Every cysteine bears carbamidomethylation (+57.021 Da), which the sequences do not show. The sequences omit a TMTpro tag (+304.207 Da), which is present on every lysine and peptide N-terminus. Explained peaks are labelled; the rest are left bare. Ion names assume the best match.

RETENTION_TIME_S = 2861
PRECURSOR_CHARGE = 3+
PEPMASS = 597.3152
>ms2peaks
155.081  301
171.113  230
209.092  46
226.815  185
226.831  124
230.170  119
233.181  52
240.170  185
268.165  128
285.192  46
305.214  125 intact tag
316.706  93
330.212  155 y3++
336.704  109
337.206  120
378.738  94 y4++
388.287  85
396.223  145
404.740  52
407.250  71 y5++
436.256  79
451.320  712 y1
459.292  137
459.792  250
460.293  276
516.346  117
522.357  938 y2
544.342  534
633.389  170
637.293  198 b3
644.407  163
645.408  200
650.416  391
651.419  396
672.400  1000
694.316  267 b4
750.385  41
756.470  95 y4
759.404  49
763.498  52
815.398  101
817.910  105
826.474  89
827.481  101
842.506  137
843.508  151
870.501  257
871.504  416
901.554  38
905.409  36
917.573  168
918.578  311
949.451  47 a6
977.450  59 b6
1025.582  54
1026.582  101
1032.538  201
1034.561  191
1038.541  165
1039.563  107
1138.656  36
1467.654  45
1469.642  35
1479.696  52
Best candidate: GCDGPWGPHAK
Confidence: confident
PTMs: only the fixed ones; Molecular formula: C67[13C]14H122N18[15N]4O21S; Calculated monoisotopic mass: 1788.9227 Da; Backbone bonds with an ion: 7 of 10; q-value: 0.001; Order not fixed by the main ion series: G1-D3, P5-W6

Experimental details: The digest was prepared with trypsin. Mass spectrometer: Orbitrap Fusion Lumos.